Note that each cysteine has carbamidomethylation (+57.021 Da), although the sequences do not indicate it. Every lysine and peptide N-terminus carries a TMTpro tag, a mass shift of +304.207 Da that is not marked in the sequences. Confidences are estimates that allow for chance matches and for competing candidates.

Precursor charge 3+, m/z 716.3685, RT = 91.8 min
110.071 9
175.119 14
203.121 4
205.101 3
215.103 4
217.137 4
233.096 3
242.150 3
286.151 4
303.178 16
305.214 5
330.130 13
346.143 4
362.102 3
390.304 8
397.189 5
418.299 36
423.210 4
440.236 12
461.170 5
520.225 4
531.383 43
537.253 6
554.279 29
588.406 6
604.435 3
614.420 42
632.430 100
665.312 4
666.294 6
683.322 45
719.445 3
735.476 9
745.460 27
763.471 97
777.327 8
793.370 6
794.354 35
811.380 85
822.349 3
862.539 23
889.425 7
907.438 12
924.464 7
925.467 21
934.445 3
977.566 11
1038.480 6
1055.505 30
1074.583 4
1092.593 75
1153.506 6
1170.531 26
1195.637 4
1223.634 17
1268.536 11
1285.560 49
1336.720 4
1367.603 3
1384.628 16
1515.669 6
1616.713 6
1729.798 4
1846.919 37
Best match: ILTMVDDMLQENHQR
Chance of being right: 99%
Mods: only the fixed ones
Calculated mass: 2146.0835 Da
Bond coverage: 14 of 14
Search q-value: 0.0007
Ions assigned: 632.430: b_3, 763.471: b_4, 811.380: y_6, 1092.593: b_7, 1285.560: y_10, 683.322: y_5, 531.383: b_2, 614.420: b_3-H2O, 418.299: b_1, 794.354: y_6-NH3, 1055.505: y_8, 554.279: y_4, 745.460: b_4-H2O, 1170.531: y_9, 862.539: b_5, 1223.634: b_8, 1384.628: y_11, 303.178: y_2, 175.119: y_1, 330.130: int(VDD), 440.236: y_3, 907.438: y_7-NH3, 977.566: b_6, 1268.536: y_10-NH3, 735.476: a_4, 110.071: imm(H), 390.304: a_1, 924.464: y_7, 1515.669: y_12, 1153.506: y_9-NH3, 537.253: y_4-NH3, 1038.480: y_8-NH3, 666.294: y_5-NH3, 793.370: y_6-H2O, 1616.713: y_13, 397.189: y_6-H2O++, 305.214: whole tag, 461.170: int(MVDD), 665.312: y_5-H2O, 1729.798: y_14, 286.151: y_2-NH3, 1074.583: b_7-H2O, 423.210: y_3-NH3, 346.143: int(MVD), 215.103: int(VD), 1336.720: b_9, 1195.637: a_8, 362.102: int(DDM), 1367.603: y_11-NH3, 604.435: a_3, 233.096: int(TM), 242.150: int(LQ), 205.101: int(TM-CO)

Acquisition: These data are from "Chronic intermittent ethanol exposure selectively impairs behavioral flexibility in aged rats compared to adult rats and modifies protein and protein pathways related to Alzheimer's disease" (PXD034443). The sample material stems from Rattus norvegicus. Sample conditions: material: hippocampus; time: aged (70 weeks old at start); tmt mix: ethanol gavage and water gavage rats; fraction: 7. Cleaved with trypsin. Analysis was carried out on Q Exactive HF.